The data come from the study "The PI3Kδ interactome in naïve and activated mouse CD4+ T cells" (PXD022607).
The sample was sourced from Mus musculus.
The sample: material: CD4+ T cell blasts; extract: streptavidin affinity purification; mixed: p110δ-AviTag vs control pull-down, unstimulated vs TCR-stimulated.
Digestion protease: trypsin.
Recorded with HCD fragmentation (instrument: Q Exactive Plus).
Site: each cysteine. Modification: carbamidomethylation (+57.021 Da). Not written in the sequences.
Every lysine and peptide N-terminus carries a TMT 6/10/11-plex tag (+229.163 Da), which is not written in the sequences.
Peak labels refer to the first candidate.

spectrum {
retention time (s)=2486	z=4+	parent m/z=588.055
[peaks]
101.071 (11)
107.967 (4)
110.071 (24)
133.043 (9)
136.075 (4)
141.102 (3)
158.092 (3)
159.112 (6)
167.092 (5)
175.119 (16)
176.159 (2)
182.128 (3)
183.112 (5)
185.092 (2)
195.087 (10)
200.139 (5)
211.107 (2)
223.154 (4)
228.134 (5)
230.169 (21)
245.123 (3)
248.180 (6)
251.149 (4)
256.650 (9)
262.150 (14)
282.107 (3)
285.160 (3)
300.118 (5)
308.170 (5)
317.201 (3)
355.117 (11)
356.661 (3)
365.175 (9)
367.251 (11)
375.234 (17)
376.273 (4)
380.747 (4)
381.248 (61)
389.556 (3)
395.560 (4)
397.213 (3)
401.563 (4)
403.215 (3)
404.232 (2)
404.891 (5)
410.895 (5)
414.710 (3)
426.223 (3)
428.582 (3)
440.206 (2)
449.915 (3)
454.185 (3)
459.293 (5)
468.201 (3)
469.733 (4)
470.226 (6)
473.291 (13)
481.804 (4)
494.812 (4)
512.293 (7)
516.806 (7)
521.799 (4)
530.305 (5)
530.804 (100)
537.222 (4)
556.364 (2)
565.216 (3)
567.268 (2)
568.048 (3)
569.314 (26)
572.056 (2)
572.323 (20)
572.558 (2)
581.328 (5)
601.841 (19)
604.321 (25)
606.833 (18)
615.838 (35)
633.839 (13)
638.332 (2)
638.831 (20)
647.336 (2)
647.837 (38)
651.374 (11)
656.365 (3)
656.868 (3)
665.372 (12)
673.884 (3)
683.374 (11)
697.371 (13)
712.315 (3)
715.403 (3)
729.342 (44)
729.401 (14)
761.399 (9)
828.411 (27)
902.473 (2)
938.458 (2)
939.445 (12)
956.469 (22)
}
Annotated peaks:
| m/z | ion |
|---|---|
| 175.12 | y1 |
| 262.15 | y2 |
| 375.23 | y3 |
| 512.29 | y4 |
| 256.65 | y4(2+) |
| 569.31 | y5 |
| 285.16 | y5(2+) |
| 729.34 | y6 |
| 365.18 | y6(2+) |
| 828.41 | y7 |
| 414.71 | y7(2+) |
| 956.47 | y8 |
| 317.20 | b1 |
| 404.23 | b2 |
| 381.25 | b3(2+) |
| 473.29 | b5(2+) |
| 530.80 | b6(2+) |
| 604.32 | b7(2+) |
| 647.84 | b8(2+) |
| 697.37 | b9(2+) |
| 761.40 | b10(2+) |
| 158.09 | y1-NH3 |
| 245.12 | y2-NH3 |
| 712.32 | y6-NH3 |
| 356.66 | y6-NH3(2+) |
| 938.46 | y8-H2O |
| 939.45 | y8-NH3 |
| 469.73 | y8-H2O(2+) |
| 470.23 | y8-NH3(2+) |
| 521.80 | b6-H2O(2+) |
| 638.83 | b8-H2O(2+) |
| 572.06 | prec-CH4SO(4+) |
| 167.09 | internal GH-CO |
| 185.09 | internal PS |
| 195.09 | internal GH |
| 200.14 | internal VQ-CO |
| 223.15 | internal HI-CO |
| 228.13 | internal VQ |
| 251.15 | internal HI |
| 282.11 | internal PSD-H2O |
| 300.12 | internal PSD |
| 308.17 | internal GHI |
| 355.12 | internal CGH |
| 454.19 | internal VCGH |
| 468.20 | internal CGHI |
| 101.07 | immonium Q |
| 110.07 | immonium H |
| 133.04 | immonium C(cam) |
| 230.17 | cleaved tag |
Likeliest peptide: SSKPSDM(ox)SVQVCGHISR
Chance of being right: 99%
PTMs: oxidation on M7; Elemental formula: C91[13C]8H167N27[15N]2O32S2; Calculated mass: 2348.1982 Da; Explained intensity: 68%; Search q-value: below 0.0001; From protein: DnaJ heat shock protein family (Hsp40) member C13 (Dnajc13, D4AFX7); Protein positions: 1468-1484; Neutral mass: 2348.191 Da